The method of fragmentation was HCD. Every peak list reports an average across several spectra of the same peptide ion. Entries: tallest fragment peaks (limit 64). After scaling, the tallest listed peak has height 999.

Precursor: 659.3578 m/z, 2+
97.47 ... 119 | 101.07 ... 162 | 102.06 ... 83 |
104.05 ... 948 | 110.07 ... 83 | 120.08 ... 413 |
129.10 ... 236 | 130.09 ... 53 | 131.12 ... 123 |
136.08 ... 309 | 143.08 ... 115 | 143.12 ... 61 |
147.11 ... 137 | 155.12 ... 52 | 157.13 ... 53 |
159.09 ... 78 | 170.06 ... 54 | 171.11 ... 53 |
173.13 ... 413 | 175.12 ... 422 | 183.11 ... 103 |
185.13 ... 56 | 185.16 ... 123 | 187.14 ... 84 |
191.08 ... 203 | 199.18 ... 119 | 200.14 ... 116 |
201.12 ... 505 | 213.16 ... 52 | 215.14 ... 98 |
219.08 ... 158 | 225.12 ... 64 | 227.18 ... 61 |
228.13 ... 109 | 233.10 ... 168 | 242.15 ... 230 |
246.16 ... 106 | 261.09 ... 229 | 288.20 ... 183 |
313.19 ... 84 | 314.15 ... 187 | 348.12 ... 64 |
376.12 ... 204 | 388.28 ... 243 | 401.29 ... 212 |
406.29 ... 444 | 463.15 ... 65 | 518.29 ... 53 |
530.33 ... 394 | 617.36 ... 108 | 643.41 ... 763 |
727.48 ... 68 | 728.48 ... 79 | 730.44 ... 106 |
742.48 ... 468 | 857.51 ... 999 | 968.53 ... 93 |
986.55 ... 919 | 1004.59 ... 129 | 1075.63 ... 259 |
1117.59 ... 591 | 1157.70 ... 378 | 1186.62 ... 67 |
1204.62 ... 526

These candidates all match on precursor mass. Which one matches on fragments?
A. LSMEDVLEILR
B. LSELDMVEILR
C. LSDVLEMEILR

Which one? A, LSMEDVLEILR.

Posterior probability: 99%
Assignments:
175.12  y1
288.20  y2
401.29  y3
530.33  y4
643.41  y5
742.48  y6
857.51  y7
986.55  y8
1117.59  y9
1204.62  y10
201.12  b2
968.53  y8-H2O
1186.62  y10-H2O
183.11  b2-H2O
314.15  b3-H2O
173.13  a2
185.16  int. VL-CO
191.08  int. SM-CO
199.18  int. IL-CO
213.16  int. VL
219.08  int. SM
227.18  int. IL
233.10  int. ME-CO
261.09  int. ME
348.12  int. SME
376.12  int. MED
463.15  int. SMED
102.06  imm. E
104.05  imm. M